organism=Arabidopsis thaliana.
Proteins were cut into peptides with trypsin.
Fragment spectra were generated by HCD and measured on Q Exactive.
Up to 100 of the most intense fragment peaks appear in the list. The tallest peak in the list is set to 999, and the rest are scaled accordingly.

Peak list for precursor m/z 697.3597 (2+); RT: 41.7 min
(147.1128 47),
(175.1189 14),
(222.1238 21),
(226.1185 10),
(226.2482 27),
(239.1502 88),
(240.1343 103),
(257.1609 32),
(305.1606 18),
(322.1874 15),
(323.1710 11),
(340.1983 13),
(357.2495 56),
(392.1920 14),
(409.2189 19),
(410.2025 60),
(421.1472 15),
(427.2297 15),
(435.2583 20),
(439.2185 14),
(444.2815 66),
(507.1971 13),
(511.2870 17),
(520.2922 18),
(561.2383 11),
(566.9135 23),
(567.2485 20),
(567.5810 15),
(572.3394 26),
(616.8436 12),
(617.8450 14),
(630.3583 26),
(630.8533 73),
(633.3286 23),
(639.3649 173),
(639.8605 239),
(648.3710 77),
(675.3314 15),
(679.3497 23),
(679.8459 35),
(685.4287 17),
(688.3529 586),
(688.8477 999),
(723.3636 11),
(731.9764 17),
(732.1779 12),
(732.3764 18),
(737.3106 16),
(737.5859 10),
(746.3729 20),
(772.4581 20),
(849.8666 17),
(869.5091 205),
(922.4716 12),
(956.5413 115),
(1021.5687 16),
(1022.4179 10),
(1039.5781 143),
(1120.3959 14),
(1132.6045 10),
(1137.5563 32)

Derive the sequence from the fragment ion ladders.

Precursor (2+) at m/z 697.3597: neutral mass 1392.705 Da.

y series | from C-terminus | start H2O + H+ (19.018):
y1 147.1128: +128.0950 = K
y3 357.2495: +210.1367 = possibly L/I + P
y4 444.2815: +87.0320 = S
y5 572.3394: +128.0579 = Q
y6 685.4287: +113.0893 = L/I
y7 772.4581: +87.0294 = S
y8 869.5091: +97.0510 = P
y9 956.5413: +87.0322 = S
y10 1137.5563: +181.0150 = T(+79.97)
From the final y ion to the whole peptide (MH+): 256.16 = possibly K + Q

Sequence with mass gaps: (256.16 Da)T[+79.9663]SPSLQS(210.1367 Da)K. L = Leu or Ile.

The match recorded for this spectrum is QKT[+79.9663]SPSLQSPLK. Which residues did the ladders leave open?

The gap of 256.16 is QK, calculated 256.154.
The gap of 210.1367 is PL, calculated 210.137.
Whole peptide: calculated 1392.701 Da, measured 1392.705.

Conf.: 0.98
Fragment assignments: y1 = 147.11 | y3 = 357.25 | y4 = 444.28 | y5 = 572.34 | y6 = 685.43 | y7 = 772.46 | y8 = 869.51 | y8^2 = 435.26 | y9 = 956.54 | y10 = 1137.56 | y11^2 = 633.33 | b2 = 257.16 | y10-H3PO4 = 1039.58 | y10-H3PO4^2 = 520.29 | b2-H2O = 239.15 | b2-NH3 = 240.13 | b3-H3PO4 = 340.20 | b3-NH3 = 421.15 | b4-H3PO4 = 427.23 | b4-H2O = 507.20 | prec-H3PO4^2 = 648.37 | prec-H2O^2 = 688.35 | prec-NH3^2 = 688.85